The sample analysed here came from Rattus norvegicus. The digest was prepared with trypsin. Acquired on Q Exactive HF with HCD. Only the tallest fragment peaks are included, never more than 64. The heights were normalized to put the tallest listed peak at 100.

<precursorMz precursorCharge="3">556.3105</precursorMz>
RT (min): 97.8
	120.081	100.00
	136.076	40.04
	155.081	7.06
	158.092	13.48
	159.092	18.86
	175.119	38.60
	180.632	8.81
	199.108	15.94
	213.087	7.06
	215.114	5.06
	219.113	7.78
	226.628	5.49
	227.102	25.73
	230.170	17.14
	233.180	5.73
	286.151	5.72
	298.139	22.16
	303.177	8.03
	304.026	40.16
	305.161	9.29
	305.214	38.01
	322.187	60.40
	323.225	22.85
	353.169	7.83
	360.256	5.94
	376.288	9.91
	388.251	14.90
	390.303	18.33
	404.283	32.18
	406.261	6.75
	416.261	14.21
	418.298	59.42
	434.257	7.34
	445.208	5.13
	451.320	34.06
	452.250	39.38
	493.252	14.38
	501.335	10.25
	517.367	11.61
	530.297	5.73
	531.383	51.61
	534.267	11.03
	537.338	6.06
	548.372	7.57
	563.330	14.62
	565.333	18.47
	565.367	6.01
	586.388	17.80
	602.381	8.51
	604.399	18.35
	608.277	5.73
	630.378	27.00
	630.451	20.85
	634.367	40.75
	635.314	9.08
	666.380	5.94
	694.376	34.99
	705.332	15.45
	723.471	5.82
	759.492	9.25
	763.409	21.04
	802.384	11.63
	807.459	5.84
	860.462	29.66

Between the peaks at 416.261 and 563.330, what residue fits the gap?
The match is phenylalanine (F): gap 147.069, residue mass 147.068.

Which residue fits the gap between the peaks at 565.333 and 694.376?
A gap of 129.043 fits glutamate (E), residue mass 129.043.

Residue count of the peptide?
A total of 12 residues.

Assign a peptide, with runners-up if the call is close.
[TMTpro]-M[Oxidation]LELPEAFLAGR [99%]

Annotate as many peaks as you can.
120.08 imm. F; 158.09 y(1)-NH3; 175.12 y(1); 215.11 y(2)-NH3; 286.15 y(3)-NH3; 298.14 internal PEA; 303.18 y(3); 305.21 cleaved tag; 416.26 y(4); 445.21 internal PEAF; 452.25 b(1); 501.34 b(2)-CH4SO; 537.34 a(2); 563.33 y(5); 565.33 b(2); 630.38 b(3)-CH4SO; 634.37 y(6); 666.38 a(3); 694.38 b(3); 763.41 y(7); 807.46 b(4); 860.46 y(8)

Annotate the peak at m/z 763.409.
The signal at m/z 763.409 is annotated y(7): the last 7 residues (EAFLAGR), charge 1+.

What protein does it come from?
Aromatic-L-amino-acid decarboxylase (Ddc, P14173), residues 125 to 136; it is shared, with other genes numbering 1.

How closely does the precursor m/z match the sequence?
The calculated m/z is 556.3101, so the error is +0.7 ppm.